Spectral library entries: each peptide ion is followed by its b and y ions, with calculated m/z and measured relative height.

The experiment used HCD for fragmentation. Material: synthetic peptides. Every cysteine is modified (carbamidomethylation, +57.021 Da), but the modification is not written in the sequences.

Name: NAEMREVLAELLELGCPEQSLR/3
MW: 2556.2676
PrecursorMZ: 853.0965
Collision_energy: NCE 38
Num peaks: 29
175.119 23 y1
186.087 9 b2
288.203 7 y2
315.130 3 b3
365.198 6 y6²⁺
375.235 9 y3
415.695 4 b7²⁺
445.213 2 y7²⁺
472.237 12 b8²⁺
503.294 17 y4
507.755 16 b9²⁺
572.277 20 b10²⁺
602.271 2 b5
628.819 5 b11²⁺
632.336 6 y5
729.389 60 y6
731.314 3 b6
830.383 19 b7
889.420 28 y7
943.467 20 b8
946.441 100 y8
1014.504 19 b9
1059.525 30 y9
1143.546 74 b10
1188.568 21 y10
1256.630 25 b11
1301.652 7 y11
1369.714 4 b12
1498.757 7 b13

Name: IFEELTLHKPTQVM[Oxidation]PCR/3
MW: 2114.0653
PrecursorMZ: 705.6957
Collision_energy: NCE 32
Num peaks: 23
175.119 7 y1
261.160 48 b2
390.202 15 b3
432.202 18 y3
502.736 8 y8²⁺
519.245 11 b4
566.784 23 y9²⁺
579.238 8 y4
635.313 30 y10²⁺
678.306 7 y5
691.855 13 y11²⁺
733.377 6 b6
742.379 36 y12²⁺
798.921 30 y13²⁺
806.365 7 y6
863.442 32 y14²⁺
907.412 6 y7
927.964 99 y15²⁺
1001.498 54 y16²⁺
1004.465 100 y8
1111.615 4 b9
1132.560 20 y9
1269.619 9 y10

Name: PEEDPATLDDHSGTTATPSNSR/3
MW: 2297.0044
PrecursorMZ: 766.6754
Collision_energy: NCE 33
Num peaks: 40
175.119 7 y1
227.103 100 b2
262.151 4 y2
280.643 3 y5²⁺
356.145 40 b3
376.194 3 y3
463.226 4 y4
471.172 93 b4
560.279 81 y5
568.225 5 b5
608.289 14 y12²⁺
610.757 5 b11²⁺
639.262 6 b6
654.273 3 b12²⁺
661.326 27 y6
665.803 10 y13²⁺
682.784 2 b13²⁺
723.316 12 y14²⁺
732.363 28 y7
740.310 7 b7
779.858 8 y15²⁺
819.350 3 b16²⁺
830.382 21 y16²⁺
833.411 26 y8
865.901 7 y17²⁺
914.427 95 y18²⁺
934.459 16 y9
968.421 4 b9
971.940 10 y19²⁺
991.480 47 y10
1018.938 2 b20²⁺
1036.462 13 y20²⁺
1078.512 53 y11
1083.448 10 b10
1100.983 10 y21²⁺
1215.571 17 y12
1330.598 10 y13
1445.625 12 y14
1558.709 5 y15
1659.757 3 y16

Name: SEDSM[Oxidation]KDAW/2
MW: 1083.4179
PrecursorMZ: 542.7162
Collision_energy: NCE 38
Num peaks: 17
205.097 73 y1
217.082 100 b2
276.134 37 y2
332.109 21 b3
377.165 2 y6²⁺
391.161 13 y3
405.153 3 b7²⁺
419.141 7 b4
434.679 1 y7²⁺
519.256 41 y4
566.176 3 b5
666.292 10 y5
694.271 2 b6
753.324 13 y6
809.298 17 b7
868.351 19 y7
880.335 7 b8

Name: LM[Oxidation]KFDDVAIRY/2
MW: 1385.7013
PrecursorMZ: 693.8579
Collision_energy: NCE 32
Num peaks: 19
182.081 4 y1
261.127 13 b2
338.182 11 y2
389.222 3 b3
451.266 6 y3
522.303 19 y4
536.290 5 b4
563.798 40 y9²⁺
603.321 2 b10²⁺
621.372 40 y5
637.316 18 y10²⁺
651.317 2 b5
736.399 33 y6
766.344 2 b6
851.426 55 y7
936.450 1 b8
998.494 100 y8
1126.589 66 y9
1273.625 1 y10

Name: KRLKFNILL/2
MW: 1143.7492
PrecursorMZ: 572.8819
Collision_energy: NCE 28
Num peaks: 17
132.102 1 y1
245.186 8 y2
285.203 1 b2
358.270 1 y3
394.250 3 b6²⁺
398.287 1 b3
450.793 51 b7²⁺
507.335 100 b8²⁺
508.834 1 y8²⁺
526.382 3 b4
673.451 2 b5
747.476 1 y6
787.494 4 b6
860.560 1 y7
900.578 10 b7
1013.662 1 b8
1016.661 1 y8